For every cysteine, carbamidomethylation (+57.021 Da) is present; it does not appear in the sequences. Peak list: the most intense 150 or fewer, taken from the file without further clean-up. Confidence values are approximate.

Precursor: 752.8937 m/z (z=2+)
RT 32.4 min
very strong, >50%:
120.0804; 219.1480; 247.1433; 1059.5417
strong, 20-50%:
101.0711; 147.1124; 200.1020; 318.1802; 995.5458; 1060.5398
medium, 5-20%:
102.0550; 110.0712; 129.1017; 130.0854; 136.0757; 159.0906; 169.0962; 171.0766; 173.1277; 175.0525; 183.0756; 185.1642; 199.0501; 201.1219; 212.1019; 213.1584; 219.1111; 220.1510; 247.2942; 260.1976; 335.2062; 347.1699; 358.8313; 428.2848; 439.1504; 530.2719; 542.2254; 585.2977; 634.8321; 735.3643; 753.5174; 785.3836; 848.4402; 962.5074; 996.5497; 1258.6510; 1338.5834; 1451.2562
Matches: {"VFAQPNLAEM(ox)IQK": "almost certain, 99%"}
PTMs: oxidation on M10 | Molecular formula: C67H109N17O20S | Calculated mass: 1503.7756 Da | Mass error: -1.8 ppm | Matched intensity: 71% | Bonds covered: 7 of 12 | From protein: Sphingomyelin phosphodiesterase 4 (SMPD4, Q9NXE4) | Protein positions: 511-523 | Neutral mass: 1503.773 Da
What each peak is: 101.0711 -> Q immonium | 102.0550 -> E immonium | 120.0804 -> F immonium | 129.1017 -> y(1)-H2O | 130.0854 -> y(1)-NH3 | 147.1124 -> y(1) | 200.1020 -> internal AQ | 212.1019 -> internal PN | 219.1111 -> internal FA | 219.1480 -> a(2) | 220.1510 -> a(2) M+1 | 247.1433 -> b(2) | 318.1802 -> b(3) | 347.1699 -> internal FAQ | 530.2719 -> y(9)++ | 585.2977 -> y(10)-H2O++ | 735.3643 -> y(6) | 848.4402 -> y(7) | 962.5074 -> y(8) | 995.5458 -> y(9)-CH4SO | 996.5497 -> y(9)-CH4SO M+1 | 1059.5417 -> y(9) | 1060.5398 -> y(9) M+1 | 1258.6510 -> y(11)

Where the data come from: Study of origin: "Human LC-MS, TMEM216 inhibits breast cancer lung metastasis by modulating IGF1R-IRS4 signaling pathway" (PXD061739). organism=Homo sapiens. The sample: strain: 293FT; material: cells; genotype: Flag-TMEM216 expression; treatment: Flag pull-down, bait TMEM216; extract: anti-Flag affinity eluate, SDS-PAGE gel band. Proteolytic enzyme: trypsin. Data were collected with HCD fragmentation on Q Exactive.